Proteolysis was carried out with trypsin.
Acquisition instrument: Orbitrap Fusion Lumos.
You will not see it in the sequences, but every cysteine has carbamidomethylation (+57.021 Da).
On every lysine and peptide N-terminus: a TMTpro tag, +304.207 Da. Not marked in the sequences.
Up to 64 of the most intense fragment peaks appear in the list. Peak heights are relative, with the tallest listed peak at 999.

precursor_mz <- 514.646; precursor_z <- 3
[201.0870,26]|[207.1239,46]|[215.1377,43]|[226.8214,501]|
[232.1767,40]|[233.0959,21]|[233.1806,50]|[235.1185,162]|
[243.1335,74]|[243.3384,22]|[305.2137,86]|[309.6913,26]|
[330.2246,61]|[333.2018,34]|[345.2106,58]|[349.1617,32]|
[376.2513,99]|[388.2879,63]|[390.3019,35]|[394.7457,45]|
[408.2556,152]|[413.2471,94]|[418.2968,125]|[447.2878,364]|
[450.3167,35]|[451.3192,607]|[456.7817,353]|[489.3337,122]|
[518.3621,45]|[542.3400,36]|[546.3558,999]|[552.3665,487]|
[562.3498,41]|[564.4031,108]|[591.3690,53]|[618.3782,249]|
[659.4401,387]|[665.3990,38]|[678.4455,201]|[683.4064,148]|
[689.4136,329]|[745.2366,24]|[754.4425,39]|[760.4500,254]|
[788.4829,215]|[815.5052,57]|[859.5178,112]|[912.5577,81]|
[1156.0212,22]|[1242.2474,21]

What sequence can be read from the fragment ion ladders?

The precursor's neutral mass is 1540.916 Da, given m/z 514.646 and charge 3+.

y ladder, read from the C-terminal end, beginning with water plus a proton (19.018):
y1 451.3192: +432.3014 = K(+304.21)
y2 552.3665: +101.0473 = T
y3 683.4064: +131.0399 = M
y4 754.4425: +71.0361 = A
What is left from the last y ion to MH+: 787.48 = an unassigned stretch

b series | from N-terminus | start H+ (1.007):
b1 376.2513: +375.2440 = A with the terminal +304.21
b2 447.2878: +71.0365 = A
b3 546.3558: +99.0680 = V
b4 659.4401: +113.0843 = L/I
b5 788.4829: +129.0428 = E
b6 859.5178: +71.0349 = A
End of the b ladder to MH+ - H2O: 664.40 = an unassigned stretch

Calculated mass 1540.914 Da; matched peptide AAVIEAMTK. The ladders do not distinguish L from I.

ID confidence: confident, 99%
Identified fragments: 201.0870 (internal-EA); 215.1377 (internal-IE-CO); 233.0959 (internal-MT); 243.1335 (internal-IE); 305.2137 (cleaved tag); 333.2018 (y3-H2O(2+)); 376.2513 (b1); 447.2878 (b2); 451.3192 (y1); 518.3621 (a3); 546.3558 (b3); 552.3665 (y2); 659.4401 (b4); 665.3990 (y3-H2O); 683.4064 (y3); 754.4425 (y4); 788.4829 (b5); 859.5178 (b6)